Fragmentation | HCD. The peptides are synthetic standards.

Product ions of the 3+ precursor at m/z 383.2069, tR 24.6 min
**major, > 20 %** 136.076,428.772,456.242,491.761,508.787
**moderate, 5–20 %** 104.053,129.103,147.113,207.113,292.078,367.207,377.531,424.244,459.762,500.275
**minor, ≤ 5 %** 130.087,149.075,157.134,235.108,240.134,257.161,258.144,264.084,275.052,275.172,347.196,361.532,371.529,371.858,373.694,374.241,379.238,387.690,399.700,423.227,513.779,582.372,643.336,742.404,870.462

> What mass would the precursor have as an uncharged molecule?
The expression (m/z − 1.00728) × 3 evaluates to 1146.599 Da.

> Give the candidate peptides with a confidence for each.
MC[+57.0215]VRNLVQK [confident]

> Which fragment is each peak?
m/z 104.053: imm(M)
m/z 129.103: y1-H2O+
m/z 130.087: y1-NH3+
m/z 147.113: y1+
m/z 257.161: y2-H2O+
m/z 258.144: y2-NH3+
m/z 264.084: a2+
m/z 275.172: y2+
m/z 292.078: b2+
m/z 374.241: y3+
m/z 377.531: precursor-NH3+++
m/z 379.238: y6++
m/z 387.690: b6++
m/z 428.772: y7++
m/z 500.275: y8-NH3++
m/z 508.787: y8++

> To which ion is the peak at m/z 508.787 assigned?
Ion: y8++. m/z: 508.787. Corresponds to the last 8 residues (CVRNLVQK), charge 2+.